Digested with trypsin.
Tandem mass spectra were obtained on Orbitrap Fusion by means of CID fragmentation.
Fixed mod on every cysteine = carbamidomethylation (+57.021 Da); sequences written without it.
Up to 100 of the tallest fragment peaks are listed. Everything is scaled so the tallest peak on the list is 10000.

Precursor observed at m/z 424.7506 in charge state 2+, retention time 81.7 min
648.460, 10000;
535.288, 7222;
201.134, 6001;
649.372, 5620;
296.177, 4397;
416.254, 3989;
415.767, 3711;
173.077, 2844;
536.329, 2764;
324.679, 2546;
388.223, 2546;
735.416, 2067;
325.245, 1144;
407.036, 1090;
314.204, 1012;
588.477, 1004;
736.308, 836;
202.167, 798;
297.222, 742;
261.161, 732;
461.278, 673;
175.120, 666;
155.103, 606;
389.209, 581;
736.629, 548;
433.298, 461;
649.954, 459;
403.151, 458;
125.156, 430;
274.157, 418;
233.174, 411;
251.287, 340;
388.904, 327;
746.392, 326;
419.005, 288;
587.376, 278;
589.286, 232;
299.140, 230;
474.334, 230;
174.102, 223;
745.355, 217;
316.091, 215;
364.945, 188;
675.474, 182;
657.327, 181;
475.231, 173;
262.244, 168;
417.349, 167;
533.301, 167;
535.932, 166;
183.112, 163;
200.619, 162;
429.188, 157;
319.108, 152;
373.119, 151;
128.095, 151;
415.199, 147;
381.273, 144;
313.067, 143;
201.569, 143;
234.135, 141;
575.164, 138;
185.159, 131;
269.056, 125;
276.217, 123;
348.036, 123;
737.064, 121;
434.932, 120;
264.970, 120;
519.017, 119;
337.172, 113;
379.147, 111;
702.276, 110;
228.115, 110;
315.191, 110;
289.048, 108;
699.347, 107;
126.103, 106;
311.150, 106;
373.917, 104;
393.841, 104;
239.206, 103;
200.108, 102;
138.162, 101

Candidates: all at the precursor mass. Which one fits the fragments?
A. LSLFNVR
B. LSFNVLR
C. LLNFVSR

Candidate A.

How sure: 0.98
Peak assignments:
535.288,y4+
416.254,p-NH3++
388.223,y3+
735.416,y6+
314.204,b3+
461.278,b4+
175.120,y1+
183.112,b2-H2O+